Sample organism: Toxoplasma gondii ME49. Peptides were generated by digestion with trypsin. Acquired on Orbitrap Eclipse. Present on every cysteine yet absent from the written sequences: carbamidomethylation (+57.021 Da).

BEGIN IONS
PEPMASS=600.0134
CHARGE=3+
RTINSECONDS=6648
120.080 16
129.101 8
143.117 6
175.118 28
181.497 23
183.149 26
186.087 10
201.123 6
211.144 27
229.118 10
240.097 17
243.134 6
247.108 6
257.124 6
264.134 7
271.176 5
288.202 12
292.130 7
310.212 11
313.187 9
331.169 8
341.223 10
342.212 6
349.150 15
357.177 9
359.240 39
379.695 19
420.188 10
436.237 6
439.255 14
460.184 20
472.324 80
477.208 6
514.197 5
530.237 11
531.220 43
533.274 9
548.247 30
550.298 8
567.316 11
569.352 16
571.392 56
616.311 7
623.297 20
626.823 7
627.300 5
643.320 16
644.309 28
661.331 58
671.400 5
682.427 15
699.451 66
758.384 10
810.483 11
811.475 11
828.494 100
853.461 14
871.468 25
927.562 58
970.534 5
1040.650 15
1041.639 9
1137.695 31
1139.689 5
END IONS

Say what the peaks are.
ion	m/z
y1	175.118
internal LP-CO	183.149
internal GQ	186.087
internal VE-CO	201.123
internal LP	211.144
internal VE	229.118
internal GQA	257.124
a2	264.134
y2-NH3	271.176
y2	288.202
b2	292.130
internal PLV	310.212
internal QAL	313.187
y3-NH3	342.212
b3	349.150
internal VEQ	357.177
y3	359.240
internal YGQA	420.188
internal PLVE	439.255
b4-NH3	460.184
y4	472.324
b4	477.208
b5-H2O	530.237
b5-NH3	531.220
b5	548.247
internal PLVEQ	567.316
y10++	569.352
y5	571.392
b6-H2O	643.320
b6-NH3	644.309
b6	661.331
y6-NH3	682.427
y6	699.451
b7	758.384
y7-H2O	810.483
y7-NH3	811.475
y7	828.494
b8-H2O	853.461
b8	871.468
y8	927.562
b9	970.534
y9	1040.650
y10	1137.695

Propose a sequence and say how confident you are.
QYGQALPLVEQVLAIR (99%)

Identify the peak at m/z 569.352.
At m/z 569.352 the ion is y10++, which denotes the last 10 residues (PLVEQVLAIR), charge 2+.

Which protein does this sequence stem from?
Formin FRM1 (FRM1, S8F5G6), residues 835 to 850.

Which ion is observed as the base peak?
The peak at m/z 828.494 comes from y7, that is, the last 7 residues (EQVLAIR), charge 1+.